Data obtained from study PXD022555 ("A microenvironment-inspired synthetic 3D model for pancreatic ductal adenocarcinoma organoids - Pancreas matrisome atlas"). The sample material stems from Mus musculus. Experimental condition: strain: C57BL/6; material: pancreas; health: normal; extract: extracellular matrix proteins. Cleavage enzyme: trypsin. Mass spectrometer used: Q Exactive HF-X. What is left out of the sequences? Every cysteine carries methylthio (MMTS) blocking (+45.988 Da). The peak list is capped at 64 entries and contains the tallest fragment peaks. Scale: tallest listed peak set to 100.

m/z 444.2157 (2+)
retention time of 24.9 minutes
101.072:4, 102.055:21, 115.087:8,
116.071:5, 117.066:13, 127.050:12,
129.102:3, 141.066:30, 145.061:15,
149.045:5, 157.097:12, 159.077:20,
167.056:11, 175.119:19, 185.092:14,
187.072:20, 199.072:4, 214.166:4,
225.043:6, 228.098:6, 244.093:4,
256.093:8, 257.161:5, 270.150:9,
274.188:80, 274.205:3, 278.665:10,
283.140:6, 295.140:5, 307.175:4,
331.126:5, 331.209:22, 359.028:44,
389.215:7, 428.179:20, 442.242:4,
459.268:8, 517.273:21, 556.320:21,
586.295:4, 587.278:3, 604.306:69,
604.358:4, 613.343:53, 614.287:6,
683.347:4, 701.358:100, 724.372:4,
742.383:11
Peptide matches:
#1 ADPSQDVR, probability 0.99
Mods: none | Theoretical neutral mass: 886.4145 Da | Matched intensity: 50% | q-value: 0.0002 | Taxon: Mus musculus | Residues whose order the peaks leave open: A1-D2
Interpreted peaks: y(1)+ +R at 175.12; y(2)+ +V at 274.19; y(3)+ +D at 389.22; y(4)+ +Q at 517.27; y(5)+ +S at 604.31; y(6)+ +P at 701.36; b(2)+ +AD at 187.07; y(2)-NH3+ at 257.16; y(5)-H2O+ at 586.30; y(5)-NH3+ at 587.28; y(6)-H2O+ at 683.35; a(2)+ at 159.08; internal PS-CO at 157.10; internal PS at 185.09; internal QD at 244.09; imm(Q) at 101.07
Looks chimeric with: GSEGPQGVR, charge 2, m/z 443.72; its peaks: b(2)+ at 145.06; b(4)+ at 331.13; y(3)+ at 331.21; b(5)+ at 428.18; y(4)+ at 459.27; y(5)+ at 556.32; y(6)+ at 613.34; y(7)+ at 742.38